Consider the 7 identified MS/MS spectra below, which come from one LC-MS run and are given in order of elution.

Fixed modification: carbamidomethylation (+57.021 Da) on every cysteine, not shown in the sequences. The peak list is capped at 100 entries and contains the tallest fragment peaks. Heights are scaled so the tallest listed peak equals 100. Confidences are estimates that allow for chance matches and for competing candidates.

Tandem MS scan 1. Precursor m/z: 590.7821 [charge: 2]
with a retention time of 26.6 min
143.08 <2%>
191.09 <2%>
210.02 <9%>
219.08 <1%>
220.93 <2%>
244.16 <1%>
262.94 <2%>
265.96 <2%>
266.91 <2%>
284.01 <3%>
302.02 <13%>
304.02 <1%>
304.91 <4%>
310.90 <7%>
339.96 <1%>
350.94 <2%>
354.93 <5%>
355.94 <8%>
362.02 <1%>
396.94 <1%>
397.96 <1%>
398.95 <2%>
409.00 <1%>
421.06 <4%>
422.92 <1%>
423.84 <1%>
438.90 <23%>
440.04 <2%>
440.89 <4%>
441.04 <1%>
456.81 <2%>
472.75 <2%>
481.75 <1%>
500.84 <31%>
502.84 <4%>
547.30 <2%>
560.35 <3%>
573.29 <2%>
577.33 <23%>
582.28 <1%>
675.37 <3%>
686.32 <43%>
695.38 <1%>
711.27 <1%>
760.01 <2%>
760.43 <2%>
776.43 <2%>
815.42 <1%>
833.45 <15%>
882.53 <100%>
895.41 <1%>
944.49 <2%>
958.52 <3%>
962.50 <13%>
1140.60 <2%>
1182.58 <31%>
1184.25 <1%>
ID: SMEGTDSGRLK (0.90)
Labelled peaks:
- 833.45: y8
- 962.50: y9
- 560.35: y5
- 675.37: y6
- 472.75: y9-H2O++
- 944.49: y9-H2O
- 191.09: a2
- 776.43: y7
- 815.42: y8-H2O
- 219.08: b2
- 481.75: y9++
- 582.28: prec-NH3++

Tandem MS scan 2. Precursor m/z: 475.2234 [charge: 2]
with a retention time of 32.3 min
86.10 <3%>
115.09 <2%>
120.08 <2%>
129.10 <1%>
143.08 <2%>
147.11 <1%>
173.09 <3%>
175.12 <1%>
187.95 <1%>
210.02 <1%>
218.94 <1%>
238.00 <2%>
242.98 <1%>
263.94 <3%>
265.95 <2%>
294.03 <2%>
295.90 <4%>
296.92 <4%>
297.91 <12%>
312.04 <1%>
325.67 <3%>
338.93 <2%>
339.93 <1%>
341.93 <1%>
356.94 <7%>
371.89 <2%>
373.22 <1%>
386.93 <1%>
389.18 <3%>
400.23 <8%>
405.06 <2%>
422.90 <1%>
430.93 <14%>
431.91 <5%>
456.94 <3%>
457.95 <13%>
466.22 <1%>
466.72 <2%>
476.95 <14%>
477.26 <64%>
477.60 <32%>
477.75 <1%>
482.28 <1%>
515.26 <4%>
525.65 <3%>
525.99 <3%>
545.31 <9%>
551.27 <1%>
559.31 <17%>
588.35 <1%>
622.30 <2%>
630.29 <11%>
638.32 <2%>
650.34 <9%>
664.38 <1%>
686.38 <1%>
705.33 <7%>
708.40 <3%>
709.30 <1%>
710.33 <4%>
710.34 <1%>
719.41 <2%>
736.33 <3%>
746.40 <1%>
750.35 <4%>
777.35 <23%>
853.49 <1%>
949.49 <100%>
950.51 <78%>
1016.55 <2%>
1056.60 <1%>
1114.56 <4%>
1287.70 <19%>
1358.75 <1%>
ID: ATFDDPQR (0.90)
Labelled peaks:
- 777.35: y6
- 630.29: y5
- 400.23: y3
- 515.26: y4
- 173.09: b2
- 389.18: y6++
- 120.08: F immonium
- 175.12: y1
- 466.22: prec-H2O++

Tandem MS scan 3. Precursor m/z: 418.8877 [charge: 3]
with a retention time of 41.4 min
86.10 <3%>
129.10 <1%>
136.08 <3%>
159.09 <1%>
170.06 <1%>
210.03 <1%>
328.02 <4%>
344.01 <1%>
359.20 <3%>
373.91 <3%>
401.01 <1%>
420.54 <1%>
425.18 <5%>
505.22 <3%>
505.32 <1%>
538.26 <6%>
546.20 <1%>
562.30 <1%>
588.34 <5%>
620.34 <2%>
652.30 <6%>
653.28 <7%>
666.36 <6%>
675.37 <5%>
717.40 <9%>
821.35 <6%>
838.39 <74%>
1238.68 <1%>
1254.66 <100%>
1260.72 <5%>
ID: HASEIPDVMKK (0.90)
Labelled peaks:
- 717.40: y6
- 538.26: b5
- 425.18: b4
- 86.10: L/I immonium
- 359.20: y6++
- 620.34: y5
- 505.32: y4

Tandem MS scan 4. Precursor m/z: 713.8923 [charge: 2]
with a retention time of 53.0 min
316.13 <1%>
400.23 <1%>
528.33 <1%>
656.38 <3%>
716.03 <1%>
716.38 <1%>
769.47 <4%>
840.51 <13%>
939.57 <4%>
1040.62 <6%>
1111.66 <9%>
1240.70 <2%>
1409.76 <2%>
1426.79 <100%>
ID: WEATVALQKQPR (0.99)
Labelled peaks:
- 1426.79: prec
- 840.51: y7
- 1111.66: y10
- 1040.62: y9
- 939.57: y8
- 769.47: y6
- 656.38: y5
- 1240.70: y11
- 400.23: y3
- 528.33: y4
- 316.13: b2

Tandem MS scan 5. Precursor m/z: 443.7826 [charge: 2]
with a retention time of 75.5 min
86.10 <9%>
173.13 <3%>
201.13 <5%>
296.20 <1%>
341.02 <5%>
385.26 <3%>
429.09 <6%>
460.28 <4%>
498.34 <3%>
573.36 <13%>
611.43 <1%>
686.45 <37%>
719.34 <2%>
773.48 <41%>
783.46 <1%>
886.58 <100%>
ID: LSLIELAK (0.99)
Labelled peaks:
- 773.48: y7
- 686.45: y6
- 573.36: y5
- 86.10: L/I immonium
- 201.13: b2
- 460.28: y4
- 173.13: a2
- 296.20: b3-H2O

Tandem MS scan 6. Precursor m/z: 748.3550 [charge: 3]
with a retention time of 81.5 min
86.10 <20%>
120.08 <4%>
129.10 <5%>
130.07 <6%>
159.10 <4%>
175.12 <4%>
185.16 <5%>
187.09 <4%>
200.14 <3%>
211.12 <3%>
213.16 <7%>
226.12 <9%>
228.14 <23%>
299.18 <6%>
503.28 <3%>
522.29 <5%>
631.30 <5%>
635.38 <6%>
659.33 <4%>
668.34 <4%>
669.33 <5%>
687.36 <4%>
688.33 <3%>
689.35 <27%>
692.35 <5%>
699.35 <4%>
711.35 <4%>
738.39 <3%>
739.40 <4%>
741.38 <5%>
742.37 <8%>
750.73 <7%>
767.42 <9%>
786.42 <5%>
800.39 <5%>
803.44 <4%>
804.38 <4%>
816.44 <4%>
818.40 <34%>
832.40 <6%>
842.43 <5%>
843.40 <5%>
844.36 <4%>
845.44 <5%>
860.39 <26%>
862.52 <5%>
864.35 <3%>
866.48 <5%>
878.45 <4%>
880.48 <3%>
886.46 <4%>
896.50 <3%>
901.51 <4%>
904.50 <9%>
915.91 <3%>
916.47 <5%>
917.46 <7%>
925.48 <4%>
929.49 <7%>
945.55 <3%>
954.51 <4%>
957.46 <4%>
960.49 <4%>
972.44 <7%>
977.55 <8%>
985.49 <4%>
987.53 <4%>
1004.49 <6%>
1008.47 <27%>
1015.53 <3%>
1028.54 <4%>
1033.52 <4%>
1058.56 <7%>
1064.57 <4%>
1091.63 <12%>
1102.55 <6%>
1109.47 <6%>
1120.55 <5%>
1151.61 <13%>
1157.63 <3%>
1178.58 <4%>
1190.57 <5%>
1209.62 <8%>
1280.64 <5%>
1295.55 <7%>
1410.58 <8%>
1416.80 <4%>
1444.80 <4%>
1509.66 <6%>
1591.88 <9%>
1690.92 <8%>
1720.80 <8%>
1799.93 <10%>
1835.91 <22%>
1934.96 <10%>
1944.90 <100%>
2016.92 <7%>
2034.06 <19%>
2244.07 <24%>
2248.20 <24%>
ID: LNAPQPLVDWHERYFDDQ (0.90)
Labelled peaks:
- 1944.90: y15
- 1008.47: y16++
- 860.39: y13++
- 228.14: b2
- 86.10: L/I immonium
- 1410.58: y10
- 1295.55: y9
- 1509.66: y11
- 299.18: b3
- 1109.47: y8
- 692.35: b12-NH3++
- 120.08: F immonium
- 915.91: y14-NH3++
- 200.14: a2

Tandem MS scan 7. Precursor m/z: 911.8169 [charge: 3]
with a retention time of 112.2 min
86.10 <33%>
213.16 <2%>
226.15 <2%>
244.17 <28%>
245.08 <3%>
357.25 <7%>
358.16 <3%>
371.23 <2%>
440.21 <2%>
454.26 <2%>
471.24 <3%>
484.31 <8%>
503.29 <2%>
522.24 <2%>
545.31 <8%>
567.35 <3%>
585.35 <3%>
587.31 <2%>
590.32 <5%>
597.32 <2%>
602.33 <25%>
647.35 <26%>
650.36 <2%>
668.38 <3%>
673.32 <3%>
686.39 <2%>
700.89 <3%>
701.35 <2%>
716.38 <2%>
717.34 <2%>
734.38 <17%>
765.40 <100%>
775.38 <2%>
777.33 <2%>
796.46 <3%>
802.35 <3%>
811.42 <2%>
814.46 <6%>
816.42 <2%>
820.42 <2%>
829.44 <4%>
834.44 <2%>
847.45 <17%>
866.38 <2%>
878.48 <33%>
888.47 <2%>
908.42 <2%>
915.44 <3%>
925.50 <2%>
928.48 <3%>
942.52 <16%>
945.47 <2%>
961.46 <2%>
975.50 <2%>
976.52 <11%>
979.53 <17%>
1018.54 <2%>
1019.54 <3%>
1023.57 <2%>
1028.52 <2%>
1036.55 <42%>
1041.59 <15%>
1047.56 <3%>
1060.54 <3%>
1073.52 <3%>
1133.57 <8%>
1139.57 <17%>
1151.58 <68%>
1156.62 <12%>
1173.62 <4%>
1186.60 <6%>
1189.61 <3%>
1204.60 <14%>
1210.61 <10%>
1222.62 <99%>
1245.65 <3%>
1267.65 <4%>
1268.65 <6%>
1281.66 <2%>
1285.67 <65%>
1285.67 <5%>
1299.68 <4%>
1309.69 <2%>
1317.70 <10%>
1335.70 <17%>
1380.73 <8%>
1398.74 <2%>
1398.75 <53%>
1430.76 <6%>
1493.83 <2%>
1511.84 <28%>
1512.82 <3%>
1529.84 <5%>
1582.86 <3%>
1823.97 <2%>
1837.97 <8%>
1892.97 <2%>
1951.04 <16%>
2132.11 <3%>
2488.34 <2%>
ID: VLTGLTTQQVDELIADGTIYGGMLPK (0.99)
Labelled peaks:
- 765.40: y7
- 1222.62: y12
- 1151.58: y11
- 1285.67: b12
- 1398.75: b13
- 1036.55: y10
- 878.48: y8
- 86.10: L/I immonium
- 244.17: y2
- 1511.84: b14
- 602.33: y6
- 1335.70: y13
- 979.53: y9
- 942.52: b9
- 1951.04: b19-H2O
- 1041.59: b10
- 1204.60: y12-H2O
- 1156.62: b11
- 1317.70: y25++
- 1210.61: y23++
- 1380.73: b13-H2O
- 484.31: b5
- 1837.97: b18-H2O
- 1133.57: y11-H2O
- 545.31: y5
- 357.25: y3
- 1430.76: y14-H2O
- 814.46: b8
- 1268.65: b12-NH3
- 1173.62: y22-NH3++
- 1267.65: b12-H2O
- 1582.86: b15
- 567.35: b6-H2O
- 245.08: int. DE
- 2132.11: b20
- 585.35: b6
- 796.46: b8-H2O
- 716.38: y14-NH3++
- 925.50: b9-NH3
- 1023.57: b10-H2O
- 1493.83: b14-H2O
- 371.23: b4
- 213.16: b2
- 226.15: y2-H2O
- 1018.54: y10-H2O

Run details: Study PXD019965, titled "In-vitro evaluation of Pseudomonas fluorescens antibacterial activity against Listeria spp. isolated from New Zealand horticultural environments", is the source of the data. The material is from Pseudomonas fluorescens. Cultures grown 24 h in BHI broth, pelleted; whole-cell lysates urea-denatured, cysteines alkylated with iodoacetamide, trypsin digested; nanoLC-MS/MS on TripleTOF 6600 with information-dependent acquisition, ProteinPilot search against UniProt P. fluorescens. Sample conditions: material: cells; medium: BHI broth; time: 24 h growth; extract: whole-cell lysate, tryptic digest. Digested with trypsin. Instrument of acquisition: TripleTOF 6600.